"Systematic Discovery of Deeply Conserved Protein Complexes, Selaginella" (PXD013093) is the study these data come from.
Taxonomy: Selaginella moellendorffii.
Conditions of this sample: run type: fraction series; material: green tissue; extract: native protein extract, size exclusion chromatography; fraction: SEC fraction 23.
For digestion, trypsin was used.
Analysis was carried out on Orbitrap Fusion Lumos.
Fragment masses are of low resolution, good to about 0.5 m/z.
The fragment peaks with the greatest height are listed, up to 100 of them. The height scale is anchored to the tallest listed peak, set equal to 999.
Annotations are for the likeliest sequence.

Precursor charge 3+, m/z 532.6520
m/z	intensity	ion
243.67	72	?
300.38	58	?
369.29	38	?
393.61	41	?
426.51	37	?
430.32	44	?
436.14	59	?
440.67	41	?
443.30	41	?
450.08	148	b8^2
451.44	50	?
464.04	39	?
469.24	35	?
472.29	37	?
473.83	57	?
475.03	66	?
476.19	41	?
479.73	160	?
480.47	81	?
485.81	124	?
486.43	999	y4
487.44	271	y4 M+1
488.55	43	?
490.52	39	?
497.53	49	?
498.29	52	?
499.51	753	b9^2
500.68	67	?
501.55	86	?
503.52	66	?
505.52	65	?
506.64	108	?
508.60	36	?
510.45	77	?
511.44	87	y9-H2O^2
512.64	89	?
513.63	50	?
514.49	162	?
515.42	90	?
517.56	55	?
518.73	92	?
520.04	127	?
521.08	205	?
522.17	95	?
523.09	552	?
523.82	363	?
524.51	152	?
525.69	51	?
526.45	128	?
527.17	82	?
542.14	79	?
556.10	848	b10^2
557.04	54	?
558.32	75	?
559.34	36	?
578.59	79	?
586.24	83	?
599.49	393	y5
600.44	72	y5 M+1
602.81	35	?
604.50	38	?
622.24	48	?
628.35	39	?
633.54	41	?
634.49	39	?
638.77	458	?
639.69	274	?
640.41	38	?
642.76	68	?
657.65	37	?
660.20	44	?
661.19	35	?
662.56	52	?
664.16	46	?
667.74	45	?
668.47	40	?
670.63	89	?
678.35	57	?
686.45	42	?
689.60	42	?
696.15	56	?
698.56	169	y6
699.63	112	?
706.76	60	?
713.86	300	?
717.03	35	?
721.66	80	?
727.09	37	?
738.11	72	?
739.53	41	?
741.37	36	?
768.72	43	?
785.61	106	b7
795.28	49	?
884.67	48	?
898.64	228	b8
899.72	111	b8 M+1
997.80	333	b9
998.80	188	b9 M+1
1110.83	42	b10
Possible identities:
- ALKDELDIVIPTIR [99%]
PTMs: none
Elemental formula: C72H126N18O22
Theoretical neutral mass: 1594.9294 Da
Precursor mass error: +3.0 ppm
Intensity explained: 40%
Bond coverage: 4 of 13
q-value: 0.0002
Species: Selaginella moellendorffii